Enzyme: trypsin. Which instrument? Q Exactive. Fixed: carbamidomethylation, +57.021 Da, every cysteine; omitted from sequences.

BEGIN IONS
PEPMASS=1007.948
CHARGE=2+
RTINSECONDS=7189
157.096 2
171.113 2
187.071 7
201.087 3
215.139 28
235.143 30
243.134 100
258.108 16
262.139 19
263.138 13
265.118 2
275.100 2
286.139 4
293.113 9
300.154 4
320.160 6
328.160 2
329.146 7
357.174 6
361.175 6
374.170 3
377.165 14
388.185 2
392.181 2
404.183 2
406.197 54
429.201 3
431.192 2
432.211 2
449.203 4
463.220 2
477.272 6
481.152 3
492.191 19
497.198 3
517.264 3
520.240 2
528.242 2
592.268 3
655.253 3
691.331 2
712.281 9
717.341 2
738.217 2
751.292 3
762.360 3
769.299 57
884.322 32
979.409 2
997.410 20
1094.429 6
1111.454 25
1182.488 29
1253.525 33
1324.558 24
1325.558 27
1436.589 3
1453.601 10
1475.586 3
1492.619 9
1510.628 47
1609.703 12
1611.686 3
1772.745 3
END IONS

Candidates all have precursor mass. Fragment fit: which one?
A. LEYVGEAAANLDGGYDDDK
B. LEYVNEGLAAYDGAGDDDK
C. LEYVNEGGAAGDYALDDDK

The peptide is LEYVGEAAANLDGGYDDDK (A). The matched b and y ions number 20 for A, 8 for B and 8 for C.

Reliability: confident
Fragment ions:
157.10: int VG
187.07: int GE
201.09: int EA
215.14: a2
235.14: int YV-CO
243.13: b2
258.11: int GEA
262.14: y2
263.14: int YV
265.12: int EY-CO
275.10: int EY-H2O
286.14: int VGE
293.11: int EY
320.16: int YVG
328.16: int AAAN
329.15: int GEAA
357.17: int VGEA
374.17: int EYV-H2O
377.17: y3
388.19: b3-H2O
392.18: int EYV
406.20: b3
449.20: int EYVG
492.19: y4
655.25: y5
691.33: b6
712.28: y6
751.29: y7-H2O
762.36: b7
769.30: y7
884.32: y8
979.41: y9-H2O
997.41: y9
1094.43: y10-NH3
1111.45: y10
1182.49: y11
1253.53: y12
1324.56: y13
1325.56: y13 13C
1436.59: y14-NH3
1453.60: y14
1492.62: y15-H2O
1510.63: y15
1609.70: y16
1772.75: y17